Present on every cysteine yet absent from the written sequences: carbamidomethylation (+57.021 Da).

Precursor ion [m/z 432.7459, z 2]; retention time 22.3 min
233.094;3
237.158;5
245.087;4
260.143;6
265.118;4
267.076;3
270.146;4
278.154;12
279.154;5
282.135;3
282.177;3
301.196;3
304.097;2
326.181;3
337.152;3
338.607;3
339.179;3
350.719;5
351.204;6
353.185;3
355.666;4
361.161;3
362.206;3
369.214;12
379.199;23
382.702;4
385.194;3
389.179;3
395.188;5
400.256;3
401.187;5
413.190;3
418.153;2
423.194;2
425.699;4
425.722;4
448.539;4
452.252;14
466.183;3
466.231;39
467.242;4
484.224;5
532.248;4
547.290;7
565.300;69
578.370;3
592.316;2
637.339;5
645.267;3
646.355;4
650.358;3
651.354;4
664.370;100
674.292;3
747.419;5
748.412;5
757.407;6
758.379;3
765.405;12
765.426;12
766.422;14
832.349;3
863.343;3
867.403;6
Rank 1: VTVVSTMK
Assignment confidence: 99%
PTMs: none; Monoisotopic mass: 863.4786 Da; Precursor mass error: -1.6 ppm; Bonds covered: 6 of 7; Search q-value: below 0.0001; Protein match: NYN domain protein (CCNA_01619, A0A0H3C8E5); Position in protein: 138-145
Peak identities:
- 664.370: y_6
- 565.300: y_5
- 466.231: y_4
- 379.199: y_3
- 765.426: y_7
- 278.154: y_2
- 547.290: y_5-H2O
- 260.143: y_2-H2O
- 747.419: y_7-H2O
- 646.355: y_6-H2O
- 233.094: TM internal
- 282.177: b_3-H2O

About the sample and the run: The origin of the sample is Caulobacter vibrioides NA1000. Conditions of this sample: strain: NA1000; material: whole cells. The enzyme used for digestion was trypsin. Run on timsTOF Pro.